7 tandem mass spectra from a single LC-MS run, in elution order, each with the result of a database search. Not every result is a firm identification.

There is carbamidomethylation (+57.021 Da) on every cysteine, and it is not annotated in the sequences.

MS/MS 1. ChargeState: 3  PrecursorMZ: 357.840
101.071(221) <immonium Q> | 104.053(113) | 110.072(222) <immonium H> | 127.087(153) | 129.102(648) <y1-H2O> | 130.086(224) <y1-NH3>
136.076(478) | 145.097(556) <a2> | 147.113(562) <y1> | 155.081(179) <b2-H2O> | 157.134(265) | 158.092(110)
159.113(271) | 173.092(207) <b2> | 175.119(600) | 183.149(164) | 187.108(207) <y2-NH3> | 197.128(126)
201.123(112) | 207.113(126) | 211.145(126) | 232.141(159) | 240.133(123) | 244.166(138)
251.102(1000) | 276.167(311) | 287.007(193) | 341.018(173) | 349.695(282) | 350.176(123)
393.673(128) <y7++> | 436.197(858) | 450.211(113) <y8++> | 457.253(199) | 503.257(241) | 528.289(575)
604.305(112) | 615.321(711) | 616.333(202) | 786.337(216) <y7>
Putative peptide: TALDQDHSGK (moderate, 65%)
Neutral mass: 1070.498 Da

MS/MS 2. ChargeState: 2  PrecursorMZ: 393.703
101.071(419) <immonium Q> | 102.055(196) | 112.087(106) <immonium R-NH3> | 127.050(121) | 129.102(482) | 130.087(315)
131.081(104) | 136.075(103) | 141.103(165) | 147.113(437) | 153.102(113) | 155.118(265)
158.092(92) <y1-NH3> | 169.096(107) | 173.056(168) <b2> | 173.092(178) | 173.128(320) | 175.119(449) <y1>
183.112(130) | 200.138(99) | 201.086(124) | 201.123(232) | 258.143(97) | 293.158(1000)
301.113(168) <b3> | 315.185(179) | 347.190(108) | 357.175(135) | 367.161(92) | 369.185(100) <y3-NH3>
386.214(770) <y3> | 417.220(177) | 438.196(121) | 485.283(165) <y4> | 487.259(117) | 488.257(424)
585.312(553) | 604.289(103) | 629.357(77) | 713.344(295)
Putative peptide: GDQVPNR as its M+1 isotope (high, 90%)
Molecular formula: C31H52N12O12; Taxon: Homo sapiens; Neutral mass: 785.391 Da (M+1 peak)

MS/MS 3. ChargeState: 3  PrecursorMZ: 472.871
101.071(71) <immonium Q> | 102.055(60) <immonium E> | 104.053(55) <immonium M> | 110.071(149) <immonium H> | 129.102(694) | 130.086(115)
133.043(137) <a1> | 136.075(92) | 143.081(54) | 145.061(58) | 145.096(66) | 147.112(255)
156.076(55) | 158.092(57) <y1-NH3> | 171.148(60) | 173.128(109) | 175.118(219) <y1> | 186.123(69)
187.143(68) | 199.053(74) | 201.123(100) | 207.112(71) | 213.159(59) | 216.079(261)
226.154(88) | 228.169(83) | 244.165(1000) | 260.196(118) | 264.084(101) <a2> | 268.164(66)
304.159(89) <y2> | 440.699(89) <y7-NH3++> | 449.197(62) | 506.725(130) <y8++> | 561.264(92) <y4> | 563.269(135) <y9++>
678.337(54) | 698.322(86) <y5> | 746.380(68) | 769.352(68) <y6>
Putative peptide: CMIDQAHQEER (very high, 99%)
Molecular formula: C55H89N19O21S2; Taxon: Homo sapiens; Neutral mass: 1415.591 Da

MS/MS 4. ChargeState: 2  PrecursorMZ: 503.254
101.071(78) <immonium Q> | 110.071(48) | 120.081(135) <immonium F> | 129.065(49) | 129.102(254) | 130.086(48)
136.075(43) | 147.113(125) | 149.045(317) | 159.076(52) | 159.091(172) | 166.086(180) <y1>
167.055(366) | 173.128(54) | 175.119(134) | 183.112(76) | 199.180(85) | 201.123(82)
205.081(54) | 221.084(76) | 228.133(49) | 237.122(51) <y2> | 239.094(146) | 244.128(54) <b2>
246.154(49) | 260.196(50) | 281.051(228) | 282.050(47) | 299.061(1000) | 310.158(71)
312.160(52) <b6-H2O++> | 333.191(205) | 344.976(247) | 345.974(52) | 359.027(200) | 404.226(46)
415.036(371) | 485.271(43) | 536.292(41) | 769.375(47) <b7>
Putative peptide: KDPATQQAF (low, 50%)
Neutral mass: 1004.493 Da

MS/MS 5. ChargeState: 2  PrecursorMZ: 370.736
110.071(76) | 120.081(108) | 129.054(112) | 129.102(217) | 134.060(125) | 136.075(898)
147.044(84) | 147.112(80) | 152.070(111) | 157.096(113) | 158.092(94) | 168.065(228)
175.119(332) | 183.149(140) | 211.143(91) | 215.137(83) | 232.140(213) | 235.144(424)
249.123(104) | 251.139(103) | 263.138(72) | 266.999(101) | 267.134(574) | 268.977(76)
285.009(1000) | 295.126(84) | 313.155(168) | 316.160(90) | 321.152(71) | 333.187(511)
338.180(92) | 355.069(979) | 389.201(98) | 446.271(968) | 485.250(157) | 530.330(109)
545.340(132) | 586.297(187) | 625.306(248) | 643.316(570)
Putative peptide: no reliable match
Neutral mass: 739.457 Da

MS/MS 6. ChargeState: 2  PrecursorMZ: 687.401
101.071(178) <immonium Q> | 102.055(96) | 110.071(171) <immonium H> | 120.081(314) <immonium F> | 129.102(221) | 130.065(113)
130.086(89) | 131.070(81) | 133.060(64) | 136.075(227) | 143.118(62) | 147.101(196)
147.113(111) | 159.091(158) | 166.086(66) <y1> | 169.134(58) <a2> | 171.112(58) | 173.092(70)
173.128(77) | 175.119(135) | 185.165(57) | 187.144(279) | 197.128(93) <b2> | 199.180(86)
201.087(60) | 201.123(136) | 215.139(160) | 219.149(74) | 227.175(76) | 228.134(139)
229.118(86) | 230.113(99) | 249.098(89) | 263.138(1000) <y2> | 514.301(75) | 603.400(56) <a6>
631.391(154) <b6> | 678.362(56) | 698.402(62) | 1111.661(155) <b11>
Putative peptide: VPLALHPVVGQPF (moderate, 70%)
Neutral mass: 1372.787 Da

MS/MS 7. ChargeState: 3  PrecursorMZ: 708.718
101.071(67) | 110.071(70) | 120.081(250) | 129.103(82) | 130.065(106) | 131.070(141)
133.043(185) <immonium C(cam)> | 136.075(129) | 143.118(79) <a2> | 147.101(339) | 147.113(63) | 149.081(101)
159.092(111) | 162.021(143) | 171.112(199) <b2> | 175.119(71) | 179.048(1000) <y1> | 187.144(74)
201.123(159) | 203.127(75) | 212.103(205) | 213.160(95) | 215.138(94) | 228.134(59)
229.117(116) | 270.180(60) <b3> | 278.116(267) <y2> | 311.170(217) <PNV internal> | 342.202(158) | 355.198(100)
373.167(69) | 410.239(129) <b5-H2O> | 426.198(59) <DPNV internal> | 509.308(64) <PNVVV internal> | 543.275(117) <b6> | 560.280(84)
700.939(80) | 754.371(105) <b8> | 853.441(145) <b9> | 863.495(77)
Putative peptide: VAVSADPNVPNVVVTGLTLVC (high, 90%)
Molecular formula: C93H158N24O30S; Taxon: Homo sapiens; Neutral mass: 2123.132 Da

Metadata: Species: Homo sapiens. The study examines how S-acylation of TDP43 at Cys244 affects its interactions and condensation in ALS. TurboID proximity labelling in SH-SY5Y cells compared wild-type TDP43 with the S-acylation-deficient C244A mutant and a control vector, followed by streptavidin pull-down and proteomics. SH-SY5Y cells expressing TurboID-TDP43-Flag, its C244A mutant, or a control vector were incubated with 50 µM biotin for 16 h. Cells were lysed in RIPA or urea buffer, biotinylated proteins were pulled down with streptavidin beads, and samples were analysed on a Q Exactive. Sample details: strain: SH-SY5Y; material: cells; genotype: TurboID-TDP43 wild type; extract: streptavidin pull-down. enzyme=trypsin. The spectra come from Q Exactive, and fragmentation was by HCD.